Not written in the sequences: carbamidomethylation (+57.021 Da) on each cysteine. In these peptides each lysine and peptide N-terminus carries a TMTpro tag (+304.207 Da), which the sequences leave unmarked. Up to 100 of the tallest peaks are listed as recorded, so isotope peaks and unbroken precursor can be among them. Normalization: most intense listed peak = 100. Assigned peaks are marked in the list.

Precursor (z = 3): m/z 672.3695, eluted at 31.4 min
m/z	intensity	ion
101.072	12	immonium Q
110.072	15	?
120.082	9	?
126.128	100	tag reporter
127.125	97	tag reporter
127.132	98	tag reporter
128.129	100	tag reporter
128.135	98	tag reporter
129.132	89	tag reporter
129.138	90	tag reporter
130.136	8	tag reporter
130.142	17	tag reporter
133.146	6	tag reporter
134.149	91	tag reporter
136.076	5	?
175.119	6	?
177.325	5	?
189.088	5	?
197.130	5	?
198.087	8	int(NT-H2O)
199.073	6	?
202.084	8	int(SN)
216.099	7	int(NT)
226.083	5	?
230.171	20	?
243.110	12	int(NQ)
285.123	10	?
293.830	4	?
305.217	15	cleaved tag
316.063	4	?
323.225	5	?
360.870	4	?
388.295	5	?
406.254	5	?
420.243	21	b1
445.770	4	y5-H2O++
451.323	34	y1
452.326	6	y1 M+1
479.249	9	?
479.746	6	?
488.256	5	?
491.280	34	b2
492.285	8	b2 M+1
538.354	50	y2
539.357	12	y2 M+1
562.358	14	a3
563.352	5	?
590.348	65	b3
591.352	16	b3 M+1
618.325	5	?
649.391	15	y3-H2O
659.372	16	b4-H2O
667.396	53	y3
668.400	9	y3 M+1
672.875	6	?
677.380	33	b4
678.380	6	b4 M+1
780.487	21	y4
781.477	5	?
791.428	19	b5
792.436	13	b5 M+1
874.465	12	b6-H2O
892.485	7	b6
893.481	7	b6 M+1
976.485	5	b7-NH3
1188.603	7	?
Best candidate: DAVSNTTNQLESK
Confidence: 99%
PTMs: only the fixed ones
Molecular formula: C72[13C]14H145N19[15N]4O31
Precursor mass error: +1.9 ppm
Intensity explained: 89%
Bond coverage: 10 of 12
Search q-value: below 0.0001
From protein: Kinectin (Ktn1, Q61595)
Position in protein: 434-446
Observed mass: 2014.087 Da

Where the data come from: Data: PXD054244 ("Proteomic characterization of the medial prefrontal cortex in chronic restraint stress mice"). The sample comes from Mus musculus. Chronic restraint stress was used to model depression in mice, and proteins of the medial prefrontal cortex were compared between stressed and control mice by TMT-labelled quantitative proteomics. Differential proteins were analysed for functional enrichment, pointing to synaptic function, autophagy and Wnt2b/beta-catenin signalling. The sample: material: medial prefrontal cortex. The enzyme used for digestion was trypsin. These spectra were measured on Orbitrap Fusion Lumos.